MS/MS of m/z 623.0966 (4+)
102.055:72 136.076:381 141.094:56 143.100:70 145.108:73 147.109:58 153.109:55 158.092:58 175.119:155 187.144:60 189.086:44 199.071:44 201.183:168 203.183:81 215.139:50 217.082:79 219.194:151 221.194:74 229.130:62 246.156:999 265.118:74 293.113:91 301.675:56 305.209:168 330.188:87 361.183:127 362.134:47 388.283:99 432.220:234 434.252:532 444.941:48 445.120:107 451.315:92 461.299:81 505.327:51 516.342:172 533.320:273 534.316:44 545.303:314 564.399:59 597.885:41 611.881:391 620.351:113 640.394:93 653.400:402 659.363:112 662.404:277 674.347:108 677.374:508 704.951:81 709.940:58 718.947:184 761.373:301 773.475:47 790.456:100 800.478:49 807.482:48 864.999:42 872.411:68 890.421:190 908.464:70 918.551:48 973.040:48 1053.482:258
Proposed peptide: (itraq8)-EVSGIK(itraq8)TLYESELADAR
Est. probability: 99%
Other possibilities: none
Chemical formula: C95[13C]14H181N27[15N]2O36 | Calculated mass: 2488.3634 Da | Precursor mass error: -2.5 ppm | Intensity explained: 78% | Bond coverage: 16 of 16 | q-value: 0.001 | Protein: Lamin B2 (Lmnb2, D3ZLC1) | Protein positions: 84-100
Peak identities: E immonium 102.055, Y immonium 136.076, y1-NH3 158.092, y1 175.119, int. TL-CO 187.144, int. ES-CO 189.086, int. ES-H2O 199.071, int. TL 215.139, int. ES 217.082, y2-NH3 229.130, y2 246.156, int. YE-CO 265.118, int. YE 293.113, whole tag 305.209, y3 361.183, y4 432.220, b1 434.252, a2 505.327, b2 533.320, b2 isotope 534.316, y5 545.303, b6++ 611.881, b3 620.351, b7-H2O++ 653.400, b4-H2O 659.363, b7++ 662.404, y6 674.347, b4 677.374, b8-H2O++ 709.940, b8++ 718.947, y7 761.373, b5 790.456, b9++ 800.478, b10++ 864.999, y8-H2O 872.411, y8 890.421, b12++ 973.040, y9 1053.482

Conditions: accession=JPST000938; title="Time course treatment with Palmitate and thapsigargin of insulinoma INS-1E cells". Species: Rattus rattus. Proteolytic enzyme: trypsin. Instrument: LTQ Orbitrap Velos; fragmentation: HCD.